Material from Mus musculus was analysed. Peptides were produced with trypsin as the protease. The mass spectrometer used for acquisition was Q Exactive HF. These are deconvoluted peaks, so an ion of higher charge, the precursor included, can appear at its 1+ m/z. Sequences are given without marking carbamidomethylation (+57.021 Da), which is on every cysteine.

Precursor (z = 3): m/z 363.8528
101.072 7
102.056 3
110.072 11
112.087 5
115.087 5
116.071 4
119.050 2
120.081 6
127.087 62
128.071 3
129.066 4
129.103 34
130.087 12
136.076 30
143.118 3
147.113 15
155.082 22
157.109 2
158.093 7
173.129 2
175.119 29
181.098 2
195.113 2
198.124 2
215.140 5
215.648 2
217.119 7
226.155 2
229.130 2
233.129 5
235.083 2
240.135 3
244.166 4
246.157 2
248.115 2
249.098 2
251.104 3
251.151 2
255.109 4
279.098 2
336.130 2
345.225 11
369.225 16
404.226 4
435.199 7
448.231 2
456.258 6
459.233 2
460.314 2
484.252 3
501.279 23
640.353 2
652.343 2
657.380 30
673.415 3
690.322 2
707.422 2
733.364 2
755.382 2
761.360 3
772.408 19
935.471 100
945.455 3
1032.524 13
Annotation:
imm. R-NH3	112.09
a2	127.09
imm. Y	136.08
b2	155.08
y1-H2O	157.11
y1-NH3	158.09
y1	175.12
y2-NH3	229.13
y2	246.16
int YD-CO	251.10
int YD	279.10
y4	404.23
int YDR	435.20
y8-H2O^2	459.23
y5-NH3	484.25
y5	501.28
y6-NH3	640.35
y6	657.38
y7-NH3	755.38
y7	772.41
y8	935.47
y9	1032.52
Best match: GPYDRPGTAR
Confidence: firm
Elemental formula: C46H72N16O15 | Calculated mass: 1088.5363 Da | Precursor error: +0.2 ppm | Backbone bonds with an ion: 8 of 9 | From protein: Heterogeneous nuclear ribonucleoprotein F (Hnrnpf, Q9Z2X1) | Residues: 208-217 | Precursor neutral mass: 1088.537 Da